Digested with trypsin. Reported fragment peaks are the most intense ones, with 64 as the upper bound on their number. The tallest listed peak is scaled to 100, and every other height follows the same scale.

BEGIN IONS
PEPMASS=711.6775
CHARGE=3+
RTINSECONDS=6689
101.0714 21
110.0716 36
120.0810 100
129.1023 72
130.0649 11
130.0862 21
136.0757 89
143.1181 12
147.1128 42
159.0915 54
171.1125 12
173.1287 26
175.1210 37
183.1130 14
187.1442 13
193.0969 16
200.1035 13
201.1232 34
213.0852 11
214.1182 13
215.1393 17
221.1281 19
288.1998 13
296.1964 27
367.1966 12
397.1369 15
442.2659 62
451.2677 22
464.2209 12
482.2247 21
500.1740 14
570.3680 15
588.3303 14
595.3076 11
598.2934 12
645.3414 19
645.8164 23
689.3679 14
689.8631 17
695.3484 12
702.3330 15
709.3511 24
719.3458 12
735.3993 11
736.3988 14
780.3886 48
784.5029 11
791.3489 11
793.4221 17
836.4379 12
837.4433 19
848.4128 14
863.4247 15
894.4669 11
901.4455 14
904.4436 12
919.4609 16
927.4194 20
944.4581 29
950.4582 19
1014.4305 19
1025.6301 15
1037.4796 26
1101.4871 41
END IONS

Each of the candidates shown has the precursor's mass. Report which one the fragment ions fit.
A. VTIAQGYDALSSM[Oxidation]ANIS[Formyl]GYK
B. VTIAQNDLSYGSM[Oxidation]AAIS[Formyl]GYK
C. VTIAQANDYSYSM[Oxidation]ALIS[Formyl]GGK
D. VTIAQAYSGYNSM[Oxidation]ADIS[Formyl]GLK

Option A.

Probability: 0.90
Peak annotations:
mz,ion
101.0714,imm(Q)
129.1023,y1-H2O
130.0862,y1-NH3
136.0757,imm(Y)
147.1128,y1
173.1287,a2
183.1130,b2-H2O
201.1232,b2
296.1964,b3-H2O
367.1966,y3
482.2247,y4
595.3076,y5
709.3511,y6
780.3886,y7
848.4128,b8
863.4247,y8-CH4SO
901.4455,b9-H2O
927.4194,y8
950.4582,y9-CH4SO
1101.4871,y10